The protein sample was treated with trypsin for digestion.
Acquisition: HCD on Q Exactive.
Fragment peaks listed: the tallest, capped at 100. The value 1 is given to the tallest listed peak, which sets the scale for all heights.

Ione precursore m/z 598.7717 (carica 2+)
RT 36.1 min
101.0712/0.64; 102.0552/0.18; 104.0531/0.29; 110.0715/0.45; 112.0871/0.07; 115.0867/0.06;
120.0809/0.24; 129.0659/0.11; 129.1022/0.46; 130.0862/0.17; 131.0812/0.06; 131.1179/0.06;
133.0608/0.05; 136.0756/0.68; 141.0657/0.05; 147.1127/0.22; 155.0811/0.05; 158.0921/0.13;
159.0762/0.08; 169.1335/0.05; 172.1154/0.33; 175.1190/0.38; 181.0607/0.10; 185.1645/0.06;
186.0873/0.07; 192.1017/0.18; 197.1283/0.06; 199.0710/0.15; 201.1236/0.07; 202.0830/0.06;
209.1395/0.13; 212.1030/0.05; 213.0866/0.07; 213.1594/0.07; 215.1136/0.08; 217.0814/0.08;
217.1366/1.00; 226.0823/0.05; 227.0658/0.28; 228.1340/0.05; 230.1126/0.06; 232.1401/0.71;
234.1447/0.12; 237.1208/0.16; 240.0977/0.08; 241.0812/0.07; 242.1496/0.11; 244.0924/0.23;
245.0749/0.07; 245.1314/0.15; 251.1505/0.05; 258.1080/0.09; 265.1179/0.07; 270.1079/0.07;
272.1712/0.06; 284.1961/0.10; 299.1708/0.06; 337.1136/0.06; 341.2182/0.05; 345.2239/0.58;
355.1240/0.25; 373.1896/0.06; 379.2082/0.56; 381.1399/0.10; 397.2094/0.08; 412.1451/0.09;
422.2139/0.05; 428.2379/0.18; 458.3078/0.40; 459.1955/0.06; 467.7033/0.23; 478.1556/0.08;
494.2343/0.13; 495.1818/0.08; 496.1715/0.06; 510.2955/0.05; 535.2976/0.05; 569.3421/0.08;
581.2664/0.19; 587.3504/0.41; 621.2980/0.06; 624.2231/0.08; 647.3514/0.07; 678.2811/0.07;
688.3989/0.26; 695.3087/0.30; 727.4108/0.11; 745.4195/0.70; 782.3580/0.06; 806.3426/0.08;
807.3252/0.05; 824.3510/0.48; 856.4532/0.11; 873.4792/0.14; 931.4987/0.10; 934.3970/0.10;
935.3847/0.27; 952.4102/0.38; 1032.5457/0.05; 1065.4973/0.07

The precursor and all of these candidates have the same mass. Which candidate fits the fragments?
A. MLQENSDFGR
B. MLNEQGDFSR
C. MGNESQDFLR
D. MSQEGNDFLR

A, MLQENSDFGR. b and y ions with a match: 11 for A, 6 for B, 2 for C and 2 for D.

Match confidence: very high
Identified fragments: {"217.1366": "a2", "232.1401": "y2", "101.0712": "Q immonium", "379.2082": "y3", "824.3510": "y7", "175.1190": "y1", "952.4102": "y8", "695.3087": "y6", "104.0531": "M immonium", "935.3847": "y8-NH3", "120.0809": "F immonium", "467.7033": "y8-H2O++", "581.2664": "y5", "102.0552": "E immonium", "245.1314": "b2", "158.0921": "y1-NH3", "494.2343": "y4", "934.3970": "y8-H2O", "806.3426": "y7-H2O", "215.1136": "y2-NH3", "678.2811": "y6-NH3", "1065.4973": "y9", "112.0871": "R-NH3 immonium", "373.1896": "b3", "807.3252": "y7-NH3"}